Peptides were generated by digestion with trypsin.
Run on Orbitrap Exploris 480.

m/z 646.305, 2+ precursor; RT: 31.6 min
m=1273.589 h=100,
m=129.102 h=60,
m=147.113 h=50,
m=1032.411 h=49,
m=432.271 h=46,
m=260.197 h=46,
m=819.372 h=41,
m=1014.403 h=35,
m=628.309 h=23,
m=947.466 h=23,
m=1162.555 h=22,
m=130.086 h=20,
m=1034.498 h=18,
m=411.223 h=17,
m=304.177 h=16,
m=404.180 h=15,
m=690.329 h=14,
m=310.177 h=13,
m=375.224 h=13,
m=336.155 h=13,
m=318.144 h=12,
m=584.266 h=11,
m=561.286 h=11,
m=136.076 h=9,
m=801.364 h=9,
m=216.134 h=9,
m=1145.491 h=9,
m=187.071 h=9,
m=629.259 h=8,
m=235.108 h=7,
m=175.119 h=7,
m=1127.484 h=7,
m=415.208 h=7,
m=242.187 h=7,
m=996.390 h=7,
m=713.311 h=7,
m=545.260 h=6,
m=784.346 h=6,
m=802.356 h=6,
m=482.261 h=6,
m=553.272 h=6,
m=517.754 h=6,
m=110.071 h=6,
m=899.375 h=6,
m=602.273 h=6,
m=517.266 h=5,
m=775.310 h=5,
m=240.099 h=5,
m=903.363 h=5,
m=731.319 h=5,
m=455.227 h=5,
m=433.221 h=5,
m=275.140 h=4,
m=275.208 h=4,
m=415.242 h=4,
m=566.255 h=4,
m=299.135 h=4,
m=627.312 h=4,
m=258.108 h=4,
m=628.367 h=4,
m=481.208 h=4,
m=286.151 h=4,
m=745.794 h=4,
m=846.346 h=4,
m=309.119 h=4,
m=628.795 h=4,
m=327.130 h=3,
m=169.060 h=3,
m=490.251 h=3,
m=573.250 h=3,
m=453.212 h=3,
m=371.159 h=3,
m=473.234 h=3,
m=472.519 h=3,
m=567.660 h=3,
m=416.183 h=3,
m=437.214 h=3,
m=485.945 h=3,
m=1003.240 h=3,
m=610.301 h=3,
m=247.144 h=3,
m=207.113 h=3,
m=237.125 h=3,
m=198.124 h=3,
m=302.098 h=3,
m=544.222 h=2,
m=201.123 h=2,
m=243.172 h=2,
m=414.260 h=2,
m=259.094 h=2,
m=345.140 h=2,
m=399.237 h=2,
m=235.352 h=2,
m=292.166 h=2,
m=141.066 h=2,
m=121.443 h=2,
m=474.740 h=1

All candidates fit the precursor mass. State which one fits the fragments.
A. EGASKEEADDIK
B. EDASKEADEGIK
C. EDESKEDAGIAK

Choose A, EGASKEEADDIK.

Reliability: firm
Marked peaks: 129.102 [y1-H2O]; 130.086 [y1-NH3]; 147.113 [y1]; 169.060 [b2-H2O]; 187.071 [b2]; 198.124 [internal-SK-H2O]; 216.134 [internal-SK]; 240.099 [b3-H2O]; 242.187 [y2-H2O]; 243.172 [y2-NH3]; 258.108 [b3]; 259.094 [internal-EE]; 260.197 [y2]; 302.098 [internal-ADD]; 327.130 [b4-H2O]; 345.140 [b4]; 375.224 [y3]; 455.227 [b5-H2O]; 473.234 [b5]; 490.251 [y4]; 517.754 [y9++]; 553.272 [y10++]; 561.286 [y5]; 573.250 [b11++]; 584.266 [b6-H2O]; 602.273 [b6]; 690.329 [y6]; 713.311 [b7-H2O]; 731.319 [b7]; 784.346 [b8-H2O]; 801.364 [y7-H2O]; 802.356 [b8]; 819.372 [y7]; 899.375 [b9-H2O]; 947.466 [y8]; 1014.403 [b10-H2O]; 1032.411 [b10]; 1034.498 [y9]; 1127.484 [b11-H2O]; 1145.491 [b11]; 1162.555 [y11]